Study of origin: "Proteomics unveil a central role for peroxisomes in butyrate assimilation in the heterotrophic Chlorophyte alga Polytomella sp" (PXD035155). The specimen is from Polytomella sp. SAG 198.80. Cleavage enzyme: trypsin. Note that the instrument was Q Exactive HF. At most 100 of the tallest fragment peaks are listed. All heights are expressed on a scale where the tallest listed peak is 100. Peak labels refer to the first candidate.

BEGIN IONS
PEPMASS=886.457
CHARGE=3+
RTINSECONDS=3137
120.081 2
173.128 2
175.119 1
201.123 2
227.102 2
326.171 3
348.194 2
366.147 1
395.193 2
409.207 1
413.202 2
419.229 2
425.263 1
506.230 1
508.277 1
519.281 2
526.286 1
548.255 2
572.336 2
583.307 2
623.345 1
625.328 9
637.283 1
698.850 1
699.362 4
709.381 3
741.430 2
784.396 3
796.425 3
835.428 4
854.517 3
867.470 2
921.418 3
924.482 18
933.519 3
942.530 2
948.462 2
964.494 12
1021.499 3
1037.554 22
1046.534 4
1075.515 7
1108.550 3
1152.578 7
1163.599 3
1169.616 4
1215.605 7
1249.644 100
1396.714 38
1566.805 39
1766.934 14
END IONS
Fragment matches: 175.119 is y1 +R, 425.263 is y3 +LH, 572.336 is y4 +F, 709.381 is y5 +H, 796.425 is y6 +S, 867.470 is y7 +A, 924.482 is y8 +G, 1037.554 is y9 +I, 519.281 is y9++, 1152.578 is y10 +D, 1249.644 is y11 +P, 625.328 is y11++, 1396.714 is y12 +F, 698.850 is y12++, 1566.805 is y14 +GL, 1766.934 is y16 +SI, 933.519 is y17++ +V, 1046.534 is y19++ +PE, 201.123 is b2 +TV, 348.194 is b3 +F, 419.229 is b4 +A, 548.255 is b5-H2O, 173.128 is a2, 227.102 is int PE, 326.171 is int PEV, 366.147 is int FAM(ox), 413.202 is int PEVS, 526.286 is int PEVSI, 583.307 is int PEVSIG, 120.081 is Imm-F
Leading candidate: TVFAM(ox)PEVSIGLFPDIGASHFLHR
Conf.: confident, 99%
Mods: oxidation on M5
Share of listed intensity explained: 81%
Bond coverage: 18 of 23
Protein match: 3-hydroxyisobutyryl-CoA hydrolase (PPAR00522_LOCUS14719, A0A7S0YNW8)